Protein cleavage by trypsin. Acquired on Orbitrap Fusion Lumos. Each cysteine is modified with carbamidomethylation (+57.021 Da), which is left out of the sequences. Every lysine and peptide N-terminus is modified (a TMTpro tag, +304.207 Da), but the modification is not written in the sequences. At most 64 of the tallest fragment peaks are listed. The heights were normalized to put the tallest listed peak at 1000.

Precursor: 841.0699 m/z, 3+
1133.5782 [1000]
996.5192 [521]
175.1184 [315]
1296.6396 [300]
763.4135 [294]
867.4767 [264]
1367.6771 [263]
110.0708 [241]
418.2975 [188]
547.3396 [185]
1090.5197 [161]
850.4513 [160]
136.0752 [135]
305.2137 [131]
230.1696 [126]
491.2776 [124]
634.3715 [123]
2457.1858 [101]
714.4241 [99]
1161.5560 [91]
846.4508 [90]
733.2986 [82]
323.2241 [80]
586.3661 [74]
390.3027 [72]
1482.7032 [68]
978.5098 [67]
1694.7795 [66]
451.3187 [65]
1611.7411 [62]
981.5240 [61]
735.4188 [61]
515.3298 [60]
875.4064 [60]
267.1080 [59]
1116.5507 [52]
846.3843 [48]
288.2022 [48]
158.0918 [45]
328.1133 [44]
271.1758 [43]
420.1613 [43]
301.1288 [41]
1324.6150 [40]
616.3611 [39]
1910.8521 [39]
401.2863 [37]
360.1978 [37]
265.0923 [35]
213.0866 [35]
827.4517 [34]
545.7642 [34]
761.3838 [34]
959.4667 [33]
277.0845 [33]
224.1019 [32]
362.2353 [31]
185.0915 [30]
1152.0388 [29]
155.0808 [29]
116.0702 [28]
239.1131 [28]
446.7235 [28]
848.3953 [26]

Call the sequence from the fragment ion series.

The precursor ion (m/z 841.0699, charge 3+) has a neutral mass of 2520.188 Da.

y ladder from the C-terminus, baseline water + proton = 19.018:
y1 175.1184: +156.1006 = R
y2 288.2022: +113.0838 = L/I
y3 401.2863: +113.0841 = L/I
y4 515.3298: +114.0435 = N
y5 586.3661: +71.0363 = A
y6 714.4241: +128.0580 = Q
y7 867.4767: +153.0526 = H(+15.99)
y8 996.5192: +129.0425 = E
y9 1133.5782: +137.0590 = H
y10 1296.6396: +163.0614 = Y
y11 1367.6771: +71.0375 = A
y12 1482.7032: +115.0261 = D
y13 1611.7411: +129.0379 = E
Last y -> MH+ (whole peptide): 909.45 = a gap (residues unknown)

b ions, from the N-terminus, starting at a proton (1.007):
b1 418.2975: +417.2902 = L/I with the terminal +304.21
b2 547.3396: +129.0421 = E
b3 634.3715: +87.0319 = S
b4 763.4135: +129.0420 = E

The complement of y 1611.7411 lies 147.05 from b 763.4135: M(+15.99)

Matched to LESEM(ox)EDAYHEH(ox)QANLLR, 2520.188 Da calc. Note that the steps do not separate L from I.

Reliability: 0.90
Fragment matches: {"y9": 1133.58, "y8": 996.52, "y1": 175.12, "y10": 1296.64, "b4": 763.41, "y7": 867.48, "y11": 1367.68, "imm. H": 110.07, "b1": 418.30, "b2": 547.34, "b7-CH4SO": 1090.52, "y7-NH3": 850.45, "imm. Y": 136.08, "cleaved tag": 305.21, "b3": 634.37, "y6": 714.42, "b8-CH4SO": 1161.56, "b5-CH4SO": 846.45, "y5": 586.37, "a1": 390.30, "y12": 1482.70, "y8-H2O": 978.51, "y14-CH4SO": 1694.78, "y13": 1611.74, "a4": 735.42, "y4": 515.33, "int(HE)": 267.11, "y9-NH3": 1116.55, "y2": 288.20, "y1-NH3": 158.09, "y2-NH3": 271.18, "int(HEH(ox))": 420.16, "int(YH)": 301.13, "b9-CH4SO": 1324.62, "b3-H2O": 616.36, "y16-CH4SO": 1910.85, "y3": 401.29, "int(EM(ox))": 277.08, "int(HE-CO)": 239.11}